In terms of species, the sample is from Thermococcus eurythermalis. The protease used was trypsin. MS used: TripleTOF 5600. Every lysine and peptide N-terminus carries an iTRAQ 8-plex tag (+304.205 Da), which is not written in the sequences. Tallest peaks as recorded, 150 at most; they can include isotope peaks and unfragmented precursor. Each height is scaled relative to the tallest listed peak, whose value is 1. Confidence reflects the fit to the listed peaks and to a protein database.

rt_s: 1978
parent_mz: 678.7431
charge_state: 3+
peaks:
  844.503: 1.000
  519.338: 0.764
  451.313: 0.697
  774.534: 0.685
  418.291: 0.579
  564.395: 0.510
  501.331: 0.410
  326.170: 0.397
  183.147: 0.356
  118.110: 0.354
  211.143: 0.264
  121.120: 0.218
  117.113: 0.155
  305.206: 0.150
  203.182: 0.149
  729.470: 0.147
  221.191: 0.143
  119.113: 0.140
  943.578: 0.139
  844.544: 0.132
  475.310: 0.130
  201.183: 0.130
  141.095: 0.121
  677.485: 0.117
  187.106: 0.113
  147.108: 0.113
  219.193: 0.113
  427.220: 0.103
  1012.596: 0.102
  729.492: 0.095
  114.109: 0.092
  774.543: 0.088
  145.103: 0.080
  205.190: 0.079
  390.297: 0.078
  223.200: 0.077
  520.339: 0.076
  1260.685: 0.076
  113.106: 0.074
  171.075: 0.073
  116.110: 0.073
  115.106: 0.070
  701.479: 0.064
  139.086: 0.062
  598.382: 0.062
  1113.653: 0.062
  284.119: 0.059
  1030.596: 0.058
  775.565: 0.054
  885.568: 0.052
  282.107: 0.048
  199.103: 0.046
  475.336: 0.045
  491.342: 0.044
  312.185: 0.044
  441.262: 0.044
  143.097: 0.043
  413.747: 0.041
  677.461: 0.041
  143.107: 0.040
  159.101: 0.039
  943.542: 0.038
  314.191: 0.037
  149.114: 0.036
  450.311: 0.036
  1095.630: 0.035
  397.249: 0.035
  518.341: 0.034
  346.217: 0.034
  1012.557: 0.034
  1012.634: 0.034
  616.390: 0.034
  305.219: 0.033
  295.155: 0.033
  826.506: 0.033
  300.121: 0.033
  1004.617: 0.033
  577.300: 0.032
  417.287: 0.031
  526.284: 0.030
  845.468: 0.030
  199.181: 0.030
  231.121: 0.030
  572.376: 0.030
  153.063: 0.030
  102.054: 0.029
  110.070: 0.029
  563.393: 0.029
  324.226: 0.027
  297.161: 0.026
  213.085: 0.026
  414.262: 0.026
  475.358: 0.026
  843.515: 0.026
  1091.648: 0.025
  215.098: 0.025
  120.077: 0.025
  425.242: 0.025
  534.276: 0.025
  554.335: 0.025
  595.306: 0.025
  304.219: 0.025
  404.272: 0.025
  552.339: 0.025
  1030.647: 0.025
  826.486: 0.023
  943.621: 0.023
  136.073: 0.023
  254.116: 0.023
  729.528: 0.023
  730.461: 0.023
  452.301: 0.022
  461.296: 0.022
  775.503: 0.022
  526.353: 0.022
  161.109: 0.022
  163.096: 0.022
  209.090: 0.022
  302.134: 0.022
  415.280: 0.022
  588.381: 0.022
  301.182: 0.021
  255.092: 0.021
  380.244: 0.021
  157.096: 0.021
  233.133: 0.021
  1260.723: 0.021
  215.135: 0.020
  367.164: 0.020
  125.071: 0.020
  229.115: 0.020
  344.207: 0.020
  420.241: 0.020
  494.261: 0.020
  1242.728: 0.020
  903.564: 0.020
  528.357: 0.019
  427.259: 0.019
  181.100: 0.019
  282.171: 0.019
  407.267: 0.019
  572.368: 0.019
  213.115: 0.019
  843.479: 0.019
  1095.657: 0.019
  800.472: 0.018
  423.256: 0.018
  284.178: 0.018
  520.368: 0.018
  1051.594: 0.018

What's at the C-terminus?
Lysine, K.

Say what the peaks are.
451.313 = y1 +K | 564.395 = y2 +I | 774.534 = y4 +PL | 903.564 = y5 +E | 1004.617 = y6 +T | 1091.648 = y7 +S | 418.291 = b1 +L | 519.338 = b2 +T | 616.390 = b3 +P | 729.470 = b4 +I | 844.503 = b5 +D | 1030.596 = b7 +VS | 1260.685 = b9 +TE | 885.568 = y5-H2O | 501.331 = b2-H2O | 598.382 = b3-H2O | 826.486 = b5-H2O | 390.297 = a1 | 491.342 = a2 | 701.479 = a4 | 183.147 = int(PI-CO) | 187.106 = int(VS) | 211.143 = int(PI) | 229.115 = int(ID) | 324.226 = int(PLI) | 326.170 = int(PID) | 102.054 = E immonium | 305.206 = cleaved tag | 113.106 = reporter | 114.109 = reporter | 115.106 = reporter | 116.110 = reporter | 117.113 = reporter | 118.110 = reporter | 119.113 = reporter | 121.120 = reporter | 520.339 = b2+i

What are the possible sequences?
LTPIDVSTEPLIK
How sure: confident, 99%
Alternatives: none in contention

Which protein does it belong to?
3-isopropylmalate dehydratase (TEU_02370, A0A097QS25), residues 198 to 210.

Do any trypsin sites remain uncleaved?
Count: 0.